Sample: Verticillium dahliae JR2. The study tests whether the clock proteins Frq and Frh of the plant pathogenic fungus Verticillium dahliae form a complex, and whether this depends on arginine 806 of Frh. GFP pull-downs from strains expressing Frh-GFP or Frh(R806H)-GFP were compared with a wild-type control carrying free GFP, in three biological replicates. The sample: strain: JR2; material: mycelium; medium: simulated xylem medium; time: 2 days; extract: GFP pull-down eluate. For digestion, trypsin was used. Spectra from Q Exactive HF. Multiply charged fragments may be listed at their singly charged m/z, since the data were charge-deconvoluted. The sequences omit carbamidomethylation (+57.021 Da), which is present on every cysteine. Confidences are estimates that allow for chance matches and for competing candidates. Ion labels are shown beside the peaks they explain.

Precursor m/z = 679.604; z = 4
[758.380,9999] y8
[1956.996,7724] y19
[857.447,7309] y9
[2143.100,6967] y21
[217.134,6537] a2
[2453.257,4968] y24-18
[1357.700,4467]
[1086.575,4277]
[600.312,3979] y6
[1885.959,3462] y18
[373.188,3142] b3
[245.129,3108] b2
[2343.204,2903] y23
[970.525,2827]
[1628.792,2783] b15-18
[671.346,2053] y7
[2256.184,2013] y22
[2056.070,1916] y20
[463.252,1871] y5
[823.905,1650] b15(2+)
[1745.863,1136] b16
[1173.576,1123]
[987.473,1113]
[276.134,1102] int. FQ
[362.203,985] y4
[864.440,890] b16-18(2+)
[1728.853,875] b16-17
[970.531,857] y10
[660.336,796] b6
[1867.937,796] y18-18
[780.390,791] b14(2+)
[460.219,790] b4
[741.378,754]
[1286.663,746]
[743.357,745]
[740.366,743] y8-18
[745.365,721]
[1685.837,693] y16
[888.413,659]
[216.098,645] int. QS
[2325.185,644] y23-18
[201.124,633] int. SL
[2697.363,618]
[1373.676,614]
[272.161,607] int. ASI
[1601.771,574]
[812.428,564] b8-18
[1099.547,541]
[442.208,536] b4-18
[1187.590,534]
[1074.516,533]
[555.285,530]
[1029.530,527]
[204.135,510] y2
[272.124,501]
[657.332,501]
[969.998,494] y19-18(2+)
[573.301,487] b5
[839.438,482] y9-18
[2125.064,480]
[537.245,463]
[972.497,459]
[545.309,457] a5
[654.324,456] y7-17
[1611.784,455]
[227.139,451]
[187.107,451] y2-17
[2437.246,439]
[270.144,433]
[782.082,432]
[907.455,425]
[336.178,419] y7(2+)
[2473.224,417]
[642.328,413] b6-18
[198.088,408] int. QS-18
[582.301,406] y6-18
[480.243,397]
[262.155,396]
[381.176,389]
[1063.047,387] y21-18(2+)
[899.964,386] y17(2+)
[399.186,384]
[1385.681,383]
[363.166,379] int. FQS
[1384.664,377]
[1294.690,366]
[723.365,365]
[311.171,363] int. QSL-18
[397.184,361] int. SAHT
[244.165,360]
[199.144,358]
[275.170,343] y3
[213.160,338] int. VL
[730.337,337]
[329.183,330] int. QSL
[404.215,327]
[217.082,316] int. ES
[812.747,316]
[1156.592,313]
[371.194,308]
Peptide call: PFQSLSVASIERDESVLVSAHTSAGK (99%)
Chemical formula: C117H191N33O41 | Theoretical neutral mass: 2714.3875 Da | Share of listed intensity explained: 74% | Cleavages seen: 20 of 25 | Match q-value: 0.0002 | Residues whose order the peaks leave open: P1-F2, E11-E14, G25-K26